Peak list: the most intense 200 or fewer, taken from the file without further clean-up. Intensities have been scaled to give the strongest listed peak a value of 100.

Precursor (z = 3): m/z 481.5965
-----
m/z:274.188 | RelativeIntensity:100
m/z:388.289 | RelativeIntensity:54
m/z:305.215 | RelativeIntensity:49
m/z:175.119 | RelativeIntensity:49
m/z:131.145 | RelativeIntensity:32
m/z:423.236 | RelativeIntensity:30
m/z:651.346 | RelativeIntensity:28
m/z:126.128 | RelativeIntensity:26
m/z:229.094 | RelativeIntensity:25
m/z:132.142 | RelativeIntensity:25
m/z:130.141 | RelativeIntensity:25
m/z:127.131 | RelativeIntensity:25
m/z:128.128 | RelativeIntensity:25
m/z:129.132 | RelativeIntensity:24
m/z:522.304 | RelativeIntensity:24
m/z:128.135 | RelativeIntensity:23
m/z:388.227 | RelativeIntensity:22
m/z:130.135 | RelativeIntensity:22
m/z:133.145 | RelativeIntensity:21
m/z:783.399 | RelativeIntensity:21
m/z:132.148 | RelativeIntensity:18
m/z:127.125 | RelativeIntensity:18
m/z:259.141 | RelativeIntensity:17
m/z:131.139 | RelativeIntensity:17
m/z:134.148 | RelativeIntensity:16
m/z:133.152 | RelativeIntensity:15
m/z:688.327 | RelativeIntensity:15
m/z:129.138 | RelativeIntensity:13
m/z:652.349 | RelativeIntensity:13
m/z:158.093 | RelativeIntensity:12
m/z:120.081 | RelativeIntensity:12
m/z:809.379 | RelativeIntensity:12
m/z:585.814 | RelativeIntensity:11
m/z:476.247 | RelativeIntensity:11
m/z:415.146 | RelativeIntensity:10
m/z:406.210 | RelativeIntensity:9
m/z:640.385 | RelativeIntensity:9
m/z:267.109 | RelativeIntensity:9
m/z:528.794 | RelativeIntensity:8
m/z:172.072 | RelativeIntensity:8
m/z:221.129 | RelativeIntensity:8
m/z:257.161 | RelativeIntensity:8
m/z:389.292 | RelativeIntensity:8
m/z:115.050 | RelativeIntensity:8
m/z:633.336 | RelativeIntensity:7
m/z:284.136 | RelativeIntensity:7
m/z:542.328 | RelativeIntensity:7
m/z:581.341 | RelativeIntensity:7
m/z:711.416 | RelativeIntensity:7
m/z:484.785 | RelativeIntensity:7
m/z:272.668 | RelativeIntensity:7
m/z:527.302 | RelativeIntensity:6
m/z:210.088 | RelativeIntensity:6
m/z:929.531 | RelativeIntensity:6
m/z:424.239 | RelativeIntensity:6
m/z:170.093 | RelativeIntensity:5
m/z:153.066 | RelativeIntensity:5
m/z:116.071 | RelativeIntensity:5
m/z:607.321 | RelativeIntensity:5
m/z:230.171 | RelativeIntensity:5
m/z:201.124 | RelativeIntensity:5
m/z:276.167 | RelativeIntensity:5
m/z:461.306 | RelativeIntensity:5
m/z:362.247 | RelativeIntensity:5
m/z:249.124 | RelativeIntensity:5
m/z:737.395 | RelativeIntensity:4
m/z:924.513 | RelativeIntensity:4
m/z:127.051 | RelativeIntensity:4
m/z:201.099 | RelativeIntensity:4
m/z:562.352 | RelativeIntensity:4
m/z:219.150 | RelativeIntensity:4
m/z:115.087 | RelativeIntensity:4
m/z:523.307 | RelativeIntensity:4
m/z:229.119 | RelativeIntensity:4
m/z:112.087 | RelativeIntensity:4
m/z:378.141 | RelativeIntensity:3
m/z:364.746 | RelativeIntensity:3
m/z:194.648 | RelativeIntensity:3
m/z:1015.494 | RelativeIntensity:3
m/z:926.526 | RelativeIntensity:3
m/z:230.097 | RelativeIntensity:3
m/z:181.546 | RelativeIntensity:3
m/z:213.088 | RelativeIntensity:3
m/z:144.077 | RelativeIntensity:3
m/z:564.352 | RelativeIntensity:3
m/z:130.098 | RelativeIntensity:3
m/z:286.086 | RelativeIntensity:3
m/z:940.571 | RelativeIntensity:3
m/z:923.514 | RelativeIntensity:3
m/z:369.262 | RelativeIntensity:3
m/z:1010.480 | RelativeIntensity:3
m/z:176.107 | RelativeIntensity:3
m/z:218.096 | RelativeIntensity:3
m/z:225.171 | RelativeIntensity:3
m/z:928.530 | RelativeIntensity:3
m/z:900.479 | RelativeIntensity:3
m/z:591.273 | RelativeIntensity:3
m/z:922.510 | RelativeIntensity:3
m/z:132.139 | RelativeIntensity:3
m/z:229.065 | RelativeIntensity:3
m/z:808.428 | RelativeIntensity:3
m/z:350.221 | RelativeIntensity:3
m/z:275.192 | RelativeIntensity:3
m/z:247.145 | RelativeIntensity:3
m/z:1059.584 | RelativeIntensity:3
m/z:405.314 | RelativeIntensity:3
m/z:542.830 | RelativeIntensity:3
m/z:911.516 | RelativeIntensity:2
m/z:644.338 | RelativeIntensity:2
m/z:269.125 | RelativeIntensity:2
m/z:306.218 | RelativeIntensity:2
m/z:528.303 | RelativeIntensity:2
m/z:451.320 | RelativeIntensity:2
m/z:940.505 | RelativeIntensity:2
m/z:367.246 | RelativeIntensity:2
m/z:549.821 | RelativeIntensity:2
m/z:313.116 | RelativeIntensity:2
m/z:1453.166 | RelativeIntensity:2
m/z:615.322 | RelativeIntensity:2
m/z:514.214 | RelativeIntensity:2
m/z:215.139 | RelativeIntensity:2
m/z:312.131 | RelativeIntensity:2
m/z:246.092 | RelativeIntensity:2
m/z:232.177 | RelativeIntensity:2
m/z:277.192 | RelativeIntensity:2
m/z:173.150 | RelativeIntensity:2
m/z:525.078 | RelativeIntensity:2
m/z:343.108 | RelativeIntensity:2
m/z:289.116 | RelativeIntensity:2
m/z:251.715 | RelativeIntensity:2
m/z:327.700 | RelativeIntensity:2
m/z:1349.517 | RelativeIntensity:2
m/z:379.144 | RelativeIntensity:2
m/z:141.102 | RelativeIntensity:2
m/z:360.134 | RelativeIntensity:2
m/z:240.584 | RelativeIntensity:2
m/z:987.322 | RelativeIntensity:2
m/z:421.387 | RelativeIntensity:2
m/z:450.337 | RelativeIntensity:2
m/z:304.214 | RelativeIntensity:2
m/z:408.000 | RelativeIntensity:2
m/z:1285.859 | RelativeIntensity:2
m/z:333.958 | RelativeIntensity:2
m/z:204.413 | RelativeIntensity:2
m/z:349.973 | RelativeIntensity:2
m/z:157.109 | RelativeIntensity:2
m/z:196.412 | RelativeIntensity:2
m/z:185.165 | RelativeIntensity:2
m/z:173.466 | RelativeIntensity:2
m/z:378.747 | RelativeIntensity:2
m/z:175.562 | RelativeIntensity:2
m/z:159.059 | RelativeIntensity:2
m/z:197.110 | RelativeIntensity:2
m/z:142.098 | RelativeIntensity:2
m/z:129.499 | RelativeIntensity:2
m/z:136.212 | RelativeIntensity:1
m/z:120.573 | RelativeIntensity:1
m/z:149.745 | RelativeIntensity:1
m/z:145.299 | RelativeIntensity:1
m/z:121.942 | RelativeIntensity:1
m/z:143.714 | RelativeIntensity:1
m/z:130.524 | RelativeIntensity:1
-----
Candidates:
- GGNMK(tmtpro)EVFTR, probability 0.99
PTMs: a TMTpro tag on K5
Chemical formula: C56[13C]7H104N16[15N]2O18S
Bond coverage: 8 of 9
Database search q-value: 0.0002
Protein's organism: Mus musculus
Order not shown by the fragments: none
Peaks accounted for:
y1 +R 175.119
y2 +T 276.167
y3 +F 423.236
y4 +V 522.304
y5 +E 651.346
y6^2+ +K(tmtpro) 542.328
b2 +GG 115.050
b3 +N 229.094
b4 +M 360.134
y1-H2O 157.109
y1-NH3 158.093
y2-NH3 259.141
y3-NH3 406.210
y5-H2O 633.336
b4-NH3 343.108
a3 201.099
immonium R-NH3 112.087
immonium F 120.081
whole tag 305.215
reporter 126.128
reporter 127.125
reporter 127.131
reporter 128.128
reporter 128.135
reporter 129.132
reporter 129.138
reporter 130.135
reporter 130.141
reporter 131.139
reporter 131.145
reporter 132.139
reporter 132.142
reporter 132.148
reporter 133.145
reporter 133.152
reporter 134.148
b3 iso1 230.097
whole tag iso1 306.218
y3 iso1 424.239
y4 iso1 523.307
y6^2+ iso1 542.830
y5 iso1 652.349

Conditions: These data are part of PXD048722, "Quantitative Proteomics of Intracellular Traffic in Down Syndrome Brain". Sample: Mus musculus. Conditions of this sample: strain: Ts65Dn x B6C3F1 offspring; material: cerebral cortex synaptic fraction; extract: Triton-insoluble synaptic fraction. Proteolytic enzyme: trypsin. Spectra from Orbitrap Fusion.